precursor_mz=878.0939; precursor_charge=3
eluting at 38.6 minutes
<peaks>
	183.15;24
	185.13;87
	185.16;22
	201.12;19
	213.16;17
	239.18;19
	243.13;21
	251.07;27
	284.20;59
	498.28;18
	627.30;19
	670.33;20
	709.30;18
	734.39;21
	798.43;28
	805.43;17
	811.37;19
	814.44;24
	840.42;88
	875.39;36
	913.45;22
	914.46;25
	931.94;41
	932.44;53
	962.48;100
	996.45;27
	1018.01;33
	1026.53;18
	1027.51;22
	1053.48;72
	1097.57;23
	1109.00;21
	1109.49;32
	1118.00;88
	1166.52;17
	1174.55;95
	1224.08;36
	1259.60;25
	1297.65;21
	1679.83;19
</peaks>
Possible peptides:
  LFM[+15.9949]TAEPFPDGLAEAIDKGDVHSR | 90%
Modified residues: oxidation on M3; Calculated monoisotopic mass: 2631.2639 Da; Precursor error: -1.5 ppm; Share of listed intensity explained: 31%; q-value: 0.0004; Residues the ladder does not order: L1-E6, P7-F8, P9-D10, G11-L12, A13-E14, G19-D20, V21-R24
Labelled peaks: y_4 = 498.28; y_6 = 670.33; y_14^2 = 734.39; y_7 = 798.43; y_16^2 = 840.42; y_8 = 913.45; y_8 13C = 914.46; y_18^2 = 962.48; y_19-H2O^2 = 1018.01; y_9 = 1026.53; y_10 = 1097.57; y_12 = 1297.65; y_16 = 1679.83

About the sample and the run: The sample derives from Pocillopora acuta. The sample: material: whole larvae (pool of 10); time: planula larva. The protease here was trypsin. Instrument used: Q Exactive HF. Fragmentation used: HCD.